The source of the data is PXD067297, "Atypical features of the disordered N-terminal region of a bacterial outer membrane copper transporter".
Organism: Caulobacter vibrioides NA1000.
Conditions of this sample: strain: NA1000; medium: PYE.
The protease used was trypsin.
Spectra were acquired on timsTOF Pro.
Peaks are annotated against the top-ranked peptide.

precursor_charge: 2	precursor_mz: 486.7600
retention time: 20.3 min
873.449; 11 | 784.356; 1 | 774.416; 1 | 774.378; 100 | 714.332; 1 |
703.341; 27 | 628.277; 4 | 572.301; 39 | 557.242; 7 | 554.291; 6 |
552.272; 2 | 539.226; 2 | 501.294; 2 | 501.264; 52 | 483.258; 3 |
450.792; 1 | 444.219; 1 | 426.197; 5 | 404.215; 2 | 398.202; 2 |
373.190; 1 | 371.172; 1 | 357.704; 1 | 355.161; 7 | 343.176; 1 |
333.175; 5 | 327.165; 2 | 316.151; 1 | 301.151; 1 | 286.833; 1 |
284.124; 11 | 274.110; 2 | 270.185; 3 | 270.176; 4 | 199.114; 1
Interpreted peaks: [(333.175, "y3 +DAK"), (404.215, "y4 +A"), (501.264, "y5 +P"), (572.301, "y6 +A"), (703.341, "y7 +M"), (774.378, "y8 +A"), (873.449, "y9 +V"), (316.151, "y3-NH3"), (483.258, "y5-H2O"), (554.291, "y6-H2O"), (284.124, "int. PAD"), (355.161, "int. APAD"), (371.172, "int. AMAP"), (373.190, "int. VAMA")]
Sequence: VVAMAPADAK
Confidence: near certain
Modified residues: none
Theoretical neutral mass: 971.5110 Da
Matched intensity: 86%
Bond coverage: 7 of 9
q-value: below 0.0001
Protein: Thioredoxin (CCNA_00109, A0A0H3C5Z7)
Measured neutral mass: 971.505 Da